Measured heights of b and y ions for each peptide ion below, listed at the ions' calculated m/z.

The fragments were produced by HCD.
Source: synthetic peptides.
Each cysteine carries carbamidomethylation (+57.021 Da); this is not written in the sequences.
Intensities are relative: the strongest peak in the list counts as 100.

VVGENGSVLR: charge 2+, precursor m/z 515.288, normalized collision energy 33
831.432; 100 "y8"
645.368; 19 "y6"
199.144; 14 "b2"
175.119; 10 "y1"
930.500; 9 "y9"
531.325; 8 "y5"
774.410; 5 "y7"
256.166; 3 "b3"
288.203; 2 "y2"
387.271; 2 "y3"
465.754; 2 "y9²⁺"
474.303; 2 "y4"

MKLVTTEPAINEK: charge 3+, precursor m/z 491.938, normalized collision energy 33
671.372; 100 "y6"
336.190; 90 "y6²⁺"
574.320; 38 "y5"
390.198; 33 "y3"
503.282; 31 "y4"
147.113; 8 "y1"
260.143; 8 "b2"
373.227; 7 "b3"
472.295; 7 "b4"
674.391; 7 "b6"
276.155; 6 "y2"
573.343; 6 "b5"
803.433; 5 "b7"
486.265; 3 "b9²⁺"
800.415; 3 "y7"
901.463; 2 "y8"
337.699; 1 "b6²⁺"
402.220; 1 "b7²⁺"
1002.510; 1 "y9"

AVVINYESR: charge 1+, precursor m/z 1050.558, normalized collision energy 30
262.151; 100 "y2"
270.181; 86 "b3"
175.119; 68 "y1"
554.257; 31 "y4"
660.372; 31 "b6"
171.113; 28 "b2"
383.265; 22 "b4"
391.194; 19 "y3"
497.308; 17 "b5"

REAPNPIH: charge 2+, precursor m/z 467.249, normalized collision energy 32
568.284; 100 "b5"
156.077; 74 "y1"
778.421; 26 "b7"
357.188; 10 "b3"
284.646; 6 "b5²⁺"
665.337; 6 "b6"
366.214; 4 "y3"
227.624; 2 "b4²⁺"
333.172; 2 "b6²⁺"
454.241; 2 "b4"
269.161; 1 "y2"
286.151; 1 "b2"